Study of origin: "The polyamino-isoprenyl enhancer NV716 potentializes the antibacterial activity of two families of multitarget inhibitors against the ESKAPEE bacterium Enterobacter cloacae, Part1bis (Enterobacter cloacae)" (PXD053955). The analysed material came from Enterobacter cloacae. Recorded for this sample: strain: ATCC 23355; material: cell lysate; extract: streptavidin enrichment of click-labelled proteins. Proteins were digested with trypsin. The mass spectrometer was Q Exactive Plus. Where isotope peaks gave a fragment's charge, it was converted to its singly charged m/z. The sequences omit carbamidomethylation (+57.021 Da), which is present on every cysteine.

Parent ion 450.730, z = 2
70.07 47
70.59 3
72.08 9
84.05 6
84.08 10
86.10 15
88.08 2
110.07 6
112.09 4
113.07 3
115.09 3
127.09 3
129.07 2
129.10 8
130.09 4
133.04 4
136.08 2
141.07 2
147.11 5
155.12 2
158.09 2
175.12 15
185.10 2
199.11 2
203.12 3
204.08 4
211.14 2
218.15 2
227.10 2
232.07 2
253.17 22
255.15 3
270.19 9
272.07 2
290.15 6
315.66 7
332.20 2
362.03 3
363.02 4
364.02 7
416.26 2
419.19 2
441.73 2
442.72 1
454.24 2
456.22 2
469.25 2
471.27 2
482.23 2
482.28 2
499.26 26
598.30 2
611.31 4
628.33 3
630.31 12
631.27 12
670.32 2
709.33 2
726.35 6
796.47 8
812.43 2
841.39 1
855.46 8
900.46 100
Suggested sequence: RLDPEDR (fairly confident)
PTMs: none; Monoisotopic mass: 899.4461 Da; Matched intensity: 56%; Backbone bonds with an ion: 4 of 6; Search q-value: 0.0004; Source protein: RecBCD enzyme subunit RecC (recC, A0A3R8ZD87); Protein positions: 368-374; Taxon: Enterobacter cloacae; Measured neutral mass: 899.445 Da
Matched peaks:
| m/z | ion |
|---|---|
| 175.12 | y1 |
| 290.15 | y2 |
| 419.19 | y3 |
| 631.27 | y5 |
| 270.19 | b2 |
| 482.28 | b4 |
| 611.31 | b5 |
| 726.35 | b6 |
| 158.09 | y1-NH3 |
| 253.17 | b2-NH3 |
| 900.46 | p |
| 70.07 | Imm-P |
| 84.05 | Imm-E-H2O |
| 86.10 | Imm-L/I |
| 112.09 | Imm-R-NH3 |